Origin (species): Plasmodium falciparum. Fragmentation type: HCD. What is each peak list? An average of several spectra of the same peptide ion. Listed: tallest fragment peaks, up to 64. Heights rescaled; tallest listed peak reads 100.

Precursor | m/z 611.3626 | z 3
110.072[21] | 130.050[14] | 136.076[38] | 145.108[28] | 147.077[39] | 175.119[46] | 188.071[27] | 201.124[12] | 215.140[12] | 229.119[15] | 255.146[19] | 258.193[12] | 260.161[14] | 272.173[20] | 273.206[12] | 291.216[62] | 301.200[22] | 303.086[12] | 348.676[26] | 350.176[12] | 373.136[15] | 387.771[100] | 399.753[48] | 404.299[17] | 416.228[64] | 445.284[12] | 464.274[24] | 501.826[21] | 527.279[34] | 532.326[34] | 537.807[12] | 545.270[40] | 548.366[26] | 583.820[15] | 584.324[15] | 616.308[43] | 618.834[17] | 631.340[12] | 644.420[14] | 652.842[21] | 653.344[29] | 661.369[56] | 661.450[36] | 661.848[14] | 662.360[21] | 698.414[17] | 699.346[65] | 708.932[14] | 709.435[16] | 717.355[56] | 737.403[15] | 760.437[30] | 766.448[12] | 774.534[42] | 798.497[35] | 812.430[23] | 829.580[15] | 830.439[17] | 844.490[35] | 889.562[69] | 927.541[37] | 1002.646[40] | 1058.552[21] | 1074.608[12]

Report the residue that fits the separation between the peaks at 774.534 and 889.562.
The gap comes to 115.028. The residue that fits is aspartate (D), residue mass 115.027.

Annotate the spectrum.
145.108,tag ion
175.119,y1
201.124,int ID-CO
215.140,int TI
229.119,int ID
273.206,a2
301.200,b2
387.771,y5++
416.228,b3
445.284,y6++
501.826,y7++
545.270,b4
548.366,y3
616.308,b5
661.450,y4
699.346,b6-H2O
708.932,y11++
709.435,y11++ isotope
717.355,b6
766.448,y12++
774.534,y5
812.430,b7-H2O
830.439,b7
889.562,y6
1002.646,y7
1058.552,b9

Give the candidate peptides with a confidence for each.
[iTRAQ4plex]-GVDEATIIDILTK[iTRAQ4plex]R 0.99

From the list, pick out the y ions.
y1, y3, y4, y5, y6, y7, y11 and y12.